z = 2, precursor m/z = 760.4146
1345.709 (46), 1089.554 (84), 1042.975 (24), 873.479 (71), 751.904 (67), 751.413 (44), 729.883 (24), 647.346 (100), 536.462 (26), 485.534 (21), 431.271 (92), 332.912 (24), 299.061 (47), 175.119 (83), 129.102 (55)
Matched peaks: y1 (175.12), y3 (431.27), y5 (647.35), b7 (873.48), b9 (1089.55), b11 (1345.71), precursor-H2O(2+) (751.41), precursor-NH3(2+) (751.90)
First choice: FIIRVEDTDQKR - fairly confident
Chemical formula: C66H110N20O21
Precursor mass error: -0.5 ppm
Matched intensity: 73%
Cleavages seen: 3 of 11
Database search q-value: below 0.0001
Protein: Glutamate--tRNA ligase (gltX, A0ABN3ZL38)
Residues: 39-50
Species: Bacillus atrophaeus
Order not fixed by the main ion series: F1-D7, T8-D9, Q10-K11

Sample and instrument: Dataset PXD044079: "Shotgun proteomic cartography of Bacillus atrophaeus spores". This one is from Bacillus atrophaeus ATCC 9372. Conditions of this sample: strain: ATCC 9372; material: spores; extract: SDS-PAGE single band, trypsin digest. The proteins had been digested by trypsin. Data acquired on Q Exactive HF.